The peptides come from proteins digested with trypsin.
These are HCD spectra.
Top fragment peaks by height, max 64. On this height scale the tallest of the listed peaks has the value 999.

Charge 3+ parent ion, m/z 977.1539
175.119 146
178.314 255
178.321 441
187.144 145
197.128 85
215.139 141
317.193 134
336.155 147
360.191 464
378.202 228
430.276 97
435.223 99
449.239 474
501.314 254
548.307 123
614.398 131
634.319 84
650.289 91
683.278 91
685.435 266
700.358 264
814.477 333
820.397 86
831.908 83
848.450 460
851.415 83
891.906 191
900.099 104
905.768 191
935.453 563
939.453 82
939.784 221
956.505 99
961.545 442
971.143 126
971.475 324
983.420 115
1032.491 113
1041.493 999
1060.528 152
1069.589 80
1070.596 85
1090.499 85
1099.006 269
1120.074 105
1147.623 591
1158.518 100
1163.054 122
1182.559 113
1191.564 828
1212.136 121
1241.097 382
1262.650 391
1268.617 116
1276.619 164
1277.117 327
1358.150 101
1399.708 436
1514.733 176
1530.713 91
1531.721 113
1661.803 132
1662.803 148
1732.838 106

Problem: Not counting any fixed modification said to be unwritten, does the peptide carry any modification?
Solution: No, none.

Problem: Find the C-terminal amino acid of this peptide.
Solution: Arginine (R)

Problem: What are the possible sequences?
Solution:
#1 LTYAVGKDPDHAFDHDWFEAIALAAR, probable, 90%

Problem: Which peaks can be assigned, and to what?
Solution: 175.119 = y1 | 317.193 = y3 | 430.276 = y4 | 501.314 = y5 | 614.398 = y6 | 685.435 = y7 | 814.477 = y8 | 961.545 = y9 | 1147.623 = y10 | 1262.650 = y11 | 1399.708 = y12 | 700.358 = y12++ | 1514.733 = y13 | 1661.803 = y14 | 1732.838 = y15 | 935.453 = y16++ | 1041.493 = y18++ | 1099.006 = y19++ | 1163.054 = y20++ | 1191.564 = y21++ | 1241.097 = y22++ | 1276.619 = y23++ | 851.415 = y23+++ | 1358.150 = y24++ | 905.768 = y24+++ | 939.453 = y25+++ | 215.139 = b2 | 378.202 = b3 | 449.239 = b4 | 548.307 = b5 | 848.450 = b8 | 1060.528 = b10 | 1268.617 = b12 | 1530.713 = b14 | 891.906 = b16++ | 1158.518 = b20++ | 1032.491 = y18-H2O++ | 1090.499 = y19-NH3++ | 1182.559 = y21-H2O++ | 197.128 = b2-H2O | 360.191 = b3-H2O | 187.144 = a2 | 971.143 = p-H2O+++ | 971.475 = p-NH3+++ | 336.155 = internal-TYA | 435.223 = internal-TYAV | 683.278 = internal-PDHAFD | 939.784 = y25+++ isotope | 1277.117 = y23++ isotope | 1531.721 = b14 isotope | 1662.803 = y14 isotope